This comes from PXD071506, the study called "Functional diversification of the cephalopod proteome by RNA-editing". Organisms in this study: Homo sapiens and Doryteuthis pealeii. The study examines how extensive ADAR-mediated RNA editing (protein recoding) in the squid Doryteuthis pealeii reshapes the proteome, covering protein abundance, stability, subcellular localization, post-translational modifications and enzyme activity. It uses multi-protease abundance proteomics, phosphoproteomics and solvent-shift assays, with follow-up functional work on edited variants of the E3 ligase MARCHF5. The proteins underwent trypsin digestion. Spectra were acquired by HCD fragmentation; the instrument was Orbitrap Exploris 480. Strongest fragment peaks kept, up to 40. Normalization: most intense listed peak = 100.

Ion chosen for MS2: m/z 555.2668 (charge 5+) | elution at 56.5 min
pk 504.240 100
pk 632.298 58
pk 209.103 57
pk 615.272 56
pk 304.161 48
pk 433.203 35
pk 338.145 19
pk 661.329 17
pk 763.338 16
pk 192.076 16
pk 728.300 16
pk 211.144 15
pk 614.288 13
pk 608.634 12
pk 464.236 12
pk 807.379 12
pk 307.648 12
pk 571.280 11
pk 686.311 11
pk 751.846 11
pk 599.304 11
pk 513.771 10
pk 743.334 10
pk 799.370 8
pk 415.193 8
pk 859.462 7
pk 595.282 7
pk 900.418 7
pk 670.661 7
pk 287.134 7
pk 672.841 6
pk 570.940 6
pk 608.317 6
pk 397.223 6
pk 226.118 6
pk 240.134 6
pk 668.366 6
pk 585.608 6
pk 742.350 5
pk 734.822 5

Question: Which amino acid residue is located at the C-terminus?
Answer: Arginine, written R.

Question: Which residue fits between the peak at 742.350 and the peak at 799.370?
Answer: Measured gap 57.020 versus residue mass 57.021: a match to glycine (G).

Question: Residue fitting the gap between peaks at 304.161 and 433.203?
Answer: The gap amounts to 129.042; the matching residue is glutamate (E) at residue mass 129.043.

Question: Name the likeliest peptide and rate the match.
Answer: AHEKEFGKVDDDNKPIWMQAEER
Estimated probability: 99%

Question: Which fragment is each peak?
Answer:
504.240: y4
632.298: y5
209.103: b2
615.272: y5-NH3
304.161: y2
433.203: y3
338.145: b3
763.338: y6
211.144: int(PI)
614.288: y5-H2O
608.634: b16+++
464.236: b8++
807.379: b14++
307.648: y5-H2O++
571.280: b10++
686.311: b12++
513.771: b9++
743.334: b13++
799.370: b7
415.193: y3-H2O
595.282: b5
670.661: b17+++
287.134: y2-NH3
570.940: b15+++
397.223: int(PIW)
742.350: b6
734.822: b13-NH3++

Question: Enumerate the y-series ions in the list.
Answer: y2, y3, y4, y5 and y6.

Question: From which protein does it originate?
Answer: Kinesin light chain (P46825, Doryteuthis pealeii), residues 418 to 440.

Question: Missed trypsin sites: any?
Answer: The number of missed sites is 2: after K4 and K8.

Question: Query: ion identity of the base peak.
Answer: The ion y4 gives the peak at m/z 504.240; it corresponds to the last 4 residues (AEER), charge 1+.